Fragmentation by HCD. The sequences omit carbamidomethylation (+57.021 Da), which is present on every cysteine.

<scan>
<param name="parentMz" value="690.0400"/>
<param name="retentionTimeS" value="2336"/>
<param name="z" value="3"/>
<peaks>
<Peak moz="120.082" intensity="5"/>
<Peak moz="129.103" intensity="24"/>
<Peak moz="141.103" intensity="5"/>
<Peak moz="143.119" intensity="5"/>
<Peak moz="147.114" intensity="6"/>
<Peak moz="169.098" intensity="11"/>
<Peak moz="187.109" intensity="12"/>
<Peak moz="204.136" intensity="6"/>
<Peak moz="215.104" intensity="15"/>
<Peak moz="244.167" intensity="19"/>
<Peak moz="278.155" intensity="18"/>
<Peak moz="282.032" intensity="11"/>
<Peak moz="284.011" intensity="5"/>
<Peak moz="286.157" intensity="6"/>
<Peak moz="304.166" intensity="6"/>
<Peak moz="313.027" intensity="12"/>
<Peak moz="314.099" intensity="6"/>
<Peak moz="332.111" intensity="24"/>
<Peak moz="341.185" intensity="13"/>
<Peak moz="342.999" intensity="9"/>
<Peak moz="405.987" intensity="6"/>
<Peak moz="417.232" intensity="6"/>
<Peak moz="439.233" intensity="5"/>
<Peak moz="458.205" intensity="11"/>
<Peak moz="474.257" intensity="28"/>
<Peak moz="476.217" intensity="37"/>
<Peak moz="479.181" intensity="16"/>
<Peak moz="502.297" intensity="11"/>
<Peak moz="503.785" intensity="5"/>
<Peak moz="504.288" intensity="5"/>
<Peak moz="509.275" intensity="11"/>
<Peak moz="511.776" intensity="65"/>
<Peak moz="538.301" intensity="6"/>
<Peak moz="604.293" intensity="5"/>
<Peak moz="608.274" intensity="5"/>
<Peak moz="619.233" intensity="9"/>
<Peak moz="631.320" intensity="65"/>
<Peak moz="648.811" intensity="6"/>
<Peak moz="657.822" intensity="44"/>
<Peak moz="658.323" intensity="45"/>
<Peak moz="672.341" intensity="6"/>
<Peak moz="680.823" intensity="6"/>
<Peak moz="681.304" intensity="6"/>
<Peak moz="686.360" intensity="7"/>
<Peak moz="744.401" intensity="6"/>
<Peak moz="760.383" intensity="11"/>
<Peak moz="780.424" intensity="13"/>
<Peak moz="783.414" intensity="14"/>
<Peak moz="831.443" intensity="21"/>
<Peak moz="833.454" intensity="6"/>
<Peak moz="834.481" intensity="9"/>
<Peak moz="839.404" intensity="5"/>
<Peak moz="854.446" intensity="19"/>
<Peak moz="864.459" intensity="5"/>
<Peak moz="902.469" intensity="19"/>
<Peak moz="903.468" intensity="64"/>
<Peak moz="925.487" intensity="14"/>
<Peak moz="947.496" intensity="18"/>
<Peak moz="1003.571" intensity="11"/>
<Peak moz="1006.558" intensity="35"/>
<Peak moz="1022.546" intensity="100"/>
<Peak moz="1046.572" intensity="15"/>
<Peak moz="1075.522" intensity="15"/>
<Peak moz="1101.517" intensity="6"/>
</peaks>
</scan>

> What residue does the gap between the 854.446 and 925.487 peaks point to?
It works out to 71.041, which fits alanine (A) (residue mass 71.037).

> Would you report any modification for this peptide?
No reportable modification.

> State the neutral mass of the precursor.
That works out to 2067.098 Da: (m/z − 1.00728) × 3.

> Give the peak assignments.
* 129.103 = y1-H2O
* 147.114 = y1
* 187.109 = y2-NH3
* 204.136 = y2
* 341.185 = b3
* 417.232 = b9++
* 439.233 = int PGAVN
* 474.257 = b10++
* 502.297 = y5
* 509.275 = b5
* 511.776 = y11++
* 538.301 = int PGAVNV
* 780.424 = y17++
* 783.414 = y8
* 831.443 = b18-H2O++
* 833.454 = b9
* 854.446 = y9
* 864.459 = y19++
* 925.487 = y10
* 947.496 = b10
* 1022.546 = y11
* 1046.572 = b11

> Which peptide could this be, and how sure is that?
PDKPAPGAVNVPAAGSHLGQGK (99%)

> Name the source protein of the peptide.
G2 and S phase-expressed protein 1 (GTSE1, Q9NYZ3), residues 280 to 301.